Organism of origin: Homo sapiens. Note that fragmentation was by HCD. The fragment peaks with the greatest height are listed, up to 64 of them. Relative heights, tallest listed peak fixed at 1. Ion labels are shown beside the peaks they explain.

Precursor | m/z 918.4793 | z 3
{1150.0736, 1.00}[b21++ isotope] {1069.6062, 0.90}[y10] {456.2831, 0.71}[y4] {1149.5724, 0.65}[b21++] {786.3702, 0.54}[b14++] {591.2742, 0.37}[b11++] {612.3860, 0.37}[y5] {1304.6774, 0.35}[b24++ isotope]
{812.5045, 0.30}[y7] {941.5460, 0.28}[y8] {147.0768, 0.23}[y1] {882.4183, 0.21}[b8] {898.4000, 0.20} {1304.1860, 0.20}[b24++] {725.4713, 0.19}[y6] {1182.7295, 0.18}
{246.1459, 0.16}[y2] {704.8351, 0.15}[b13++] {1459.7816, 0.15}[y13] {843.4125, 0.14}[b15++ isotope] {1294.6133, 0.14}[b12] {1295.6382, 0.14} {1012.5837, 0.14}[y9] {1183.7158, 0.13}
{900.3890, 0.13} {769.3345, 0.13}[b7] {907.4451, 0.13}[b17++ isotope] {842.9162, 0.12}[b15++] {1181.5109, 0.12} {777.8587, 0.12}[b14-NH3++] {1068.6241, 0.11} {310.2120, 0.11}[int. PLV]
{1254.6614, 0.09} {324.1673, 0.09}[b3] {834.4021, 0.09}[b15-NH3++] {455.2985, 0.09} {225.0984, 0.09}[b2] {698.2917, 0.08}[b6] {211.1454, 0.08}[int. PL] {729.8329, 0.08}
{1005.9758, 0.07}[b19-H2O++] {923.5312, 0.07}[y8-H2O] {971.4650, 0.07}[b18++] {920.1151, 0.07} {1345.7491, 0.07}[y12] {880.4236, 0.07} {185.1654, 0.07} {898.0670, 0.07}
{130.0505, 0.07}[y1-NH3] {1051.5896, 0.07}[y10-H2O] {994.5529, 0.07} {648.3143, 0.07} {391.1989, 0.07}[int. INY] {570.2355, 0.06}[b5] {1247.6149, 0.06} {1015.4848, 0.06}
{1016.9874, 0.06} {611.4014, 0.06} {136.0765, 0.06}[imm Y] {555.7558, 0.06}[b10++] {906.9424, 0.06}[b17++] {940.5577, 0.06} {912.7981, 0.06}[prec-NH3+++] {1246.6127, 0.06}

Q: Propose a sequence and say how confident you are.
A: SHVMDQAINNAINYLGAESLRPLVQ, probability 0.99

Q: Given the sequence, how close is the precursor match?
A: Since the calculated m/z is 918.4728, the error works out to +7.0 ppm.

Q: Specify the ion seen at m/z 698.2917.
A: m/z: 698.2917 | Ion: b6 | Description: the first 6 residues (SHVMDQ), charge 1+